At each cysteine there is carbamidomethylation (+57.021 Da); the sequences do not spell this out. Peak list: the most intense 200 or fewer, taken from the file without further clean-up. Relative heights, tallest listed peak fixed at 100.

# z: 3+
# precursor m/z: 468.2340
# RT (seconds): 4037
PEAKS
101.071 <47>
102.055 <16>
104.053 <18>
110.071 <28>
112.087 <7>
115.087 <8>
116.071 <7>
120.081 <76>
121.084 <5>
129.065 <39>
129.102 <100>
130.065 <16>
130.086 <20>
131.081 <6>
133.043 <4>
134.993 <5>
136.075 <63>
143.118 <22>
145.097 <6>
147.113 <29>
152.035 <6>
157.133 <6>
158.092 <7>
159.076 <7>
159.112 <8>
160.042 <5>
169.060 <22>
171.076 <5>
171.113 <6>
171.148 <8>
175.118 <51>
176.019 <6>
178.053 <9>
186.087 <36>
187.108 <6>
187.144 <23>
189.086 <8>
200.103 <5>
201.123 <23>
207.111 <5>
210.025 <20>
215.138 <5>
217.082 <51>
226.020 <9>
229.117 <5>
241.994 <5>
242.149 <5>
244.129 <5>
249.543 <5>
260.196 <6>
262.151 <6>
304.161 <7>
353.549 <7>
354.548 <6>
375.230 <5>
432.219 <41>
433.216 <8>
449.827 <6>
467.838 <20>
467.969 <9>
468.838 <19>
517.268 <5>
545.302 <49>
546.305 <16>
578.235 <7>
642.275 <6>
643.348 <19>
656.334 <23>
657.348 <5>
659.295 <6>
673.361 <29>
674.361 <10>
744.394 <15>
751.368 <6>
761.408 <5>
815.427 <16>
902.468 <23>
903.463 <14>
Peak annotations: 175.118: y1; 304.161: y2; 432.219: y3; 545.302: y4; 673.361: y5; 744.394: y6; 815.427: y7; 902.468: y8; 186.087: b2; 659.295: b7; 656.334: y5-NH3; 169.060: b2-NH3; 642.275: b7-NH3; 158.092: a2; 101.071: imm(Q); 102.055: imm(E); 112.087: imm(R-NH3); 546.305: y4 isotope; 674.361: y5 isotope; 903.463: y8 isotope
Peptide: GQSEVSAAQLQER
Match confidence: very high, 99%
Chemical formula: C56H95N19O23; Precursor mass error: -3.3 ppm; Cleavages seen: 9 of 12; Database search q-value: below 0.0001; Source protein: Growth arrest-specific protein 6 (GAS6, Q14393); Position in protein: 595-607; Taxon: Homo sapiens; Measured neutral mass: 1401.680 Da

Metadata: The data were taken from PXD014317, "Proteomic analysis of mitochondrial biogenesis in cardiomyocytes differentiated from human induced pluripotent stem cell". Species listed for the study: Homo sapiens and Mus musculus. Recorded for this sample: material: iPSC-derived cardiomyocytes; time: day 105 of differentiation; extract: mitochondria-enriched protein extract. Protein cleavage by trypsin. Instrument: Q Exactive.